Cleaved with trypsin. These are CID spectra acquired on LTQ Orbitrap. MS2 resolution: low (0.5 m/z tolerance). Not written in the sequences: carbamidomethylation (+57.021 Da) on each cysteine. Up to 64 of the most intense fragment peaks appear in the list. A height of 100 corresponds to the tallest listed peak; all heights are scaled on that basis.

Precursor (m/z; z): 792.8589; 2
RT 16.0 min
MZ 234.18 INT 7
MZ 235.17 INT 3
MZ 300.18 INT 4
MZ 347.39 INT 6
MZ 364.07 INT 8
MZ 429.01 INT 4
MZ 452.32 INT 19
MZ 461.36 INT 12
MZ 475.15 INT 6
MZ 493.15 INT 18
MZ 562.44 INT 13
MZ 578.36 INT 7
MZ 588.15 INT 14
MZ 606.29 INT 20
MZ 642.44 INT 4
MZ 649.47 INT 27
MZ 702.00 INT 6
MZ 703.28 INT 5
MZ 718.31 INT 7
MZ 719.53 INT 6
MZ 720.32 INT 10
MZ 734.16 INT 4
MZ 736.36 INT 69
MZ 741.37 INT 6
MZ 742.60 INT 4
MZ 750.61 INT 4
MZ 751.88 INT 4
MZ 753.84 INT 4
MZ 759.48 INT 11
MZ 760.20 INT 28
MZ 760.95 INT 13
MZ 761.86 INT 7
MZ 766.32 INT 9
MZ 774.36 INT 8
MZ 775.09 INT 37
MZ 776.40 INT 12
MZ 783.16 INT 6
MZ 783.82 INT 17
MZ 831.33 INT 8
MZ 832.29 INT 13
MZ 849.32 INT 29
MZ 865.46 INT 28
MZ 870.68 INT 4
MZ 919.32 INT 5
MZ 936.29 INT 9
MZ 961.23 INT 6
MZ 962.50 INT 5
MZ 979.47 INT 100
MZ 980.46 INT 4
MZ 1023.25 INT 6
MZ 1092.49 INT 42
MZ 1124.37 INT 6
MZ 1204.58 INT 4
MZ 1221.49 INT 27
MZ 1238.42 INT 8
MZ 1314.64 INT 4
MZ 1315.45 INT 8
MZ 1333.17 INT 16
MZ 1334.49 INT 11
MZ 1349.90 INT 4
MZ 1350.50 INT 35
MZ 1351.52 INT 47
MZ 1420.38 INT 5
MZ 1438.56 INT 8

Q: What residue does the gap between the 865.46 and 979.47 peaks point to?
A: The interval measures 114.01 and matches asparagine (N), residue mass 114.04.

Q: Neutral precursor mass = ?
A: 1583.703 Da. Working: subtract the proton mass 1.00728 from the m/z, then multiply by 2.

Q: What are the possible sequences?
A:
1. SM(ox)EEINESSTNISK, high

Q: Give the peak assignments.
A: 234.18: y2+ | 347.39: y3+ | 364.07: b3+ | 461.36: y4+ | 475.15: b4-H2O+ | 493.15: b4+ | 562.44: y5+ | 578.36: a5+ | 588.15: b5-H2O+ | 606.29: b5+ | 649.47: y6+ | 703.28: b6-NH3+ | 718.31: y7-H2O+ | 720.32: b6+ | 736.36: y7+ | 783.82: parent-H2O++ | 831.33: b7-H2O+ | 832.29: b7-NH3+ | 849.32: b7+ | 865.46: y8+ | 919.32: b8-NH3+ | 936.29: b8+ | 962.50: y9-NH3+ | 979.47: y9+ | 980.46: y9+ 13C | 1023.25: b9+ | 1092.49: y10+ | 1124.37: b10+ | 1204.58: y11-NH3+ | 1221.49: y11+ or b11-NH3+ | 1238.42: b11+ | 1334.49: b12-NH3+ | 1350.50: y12+ | 1351.52: b12+ | 1438.56: b13+

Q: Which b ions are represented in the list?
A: b3, b4, b5, b6, b7, b8, b9, b10, b11, b12 and b13.

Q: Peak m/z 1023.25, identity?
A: m/z 1023.25, ion b9+, the first 9 residues (SMEEINESS), charge 1+.

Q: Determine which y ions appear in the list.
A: y2, y3, y4, y5, y6, y7, y8, y9, y10 and y12.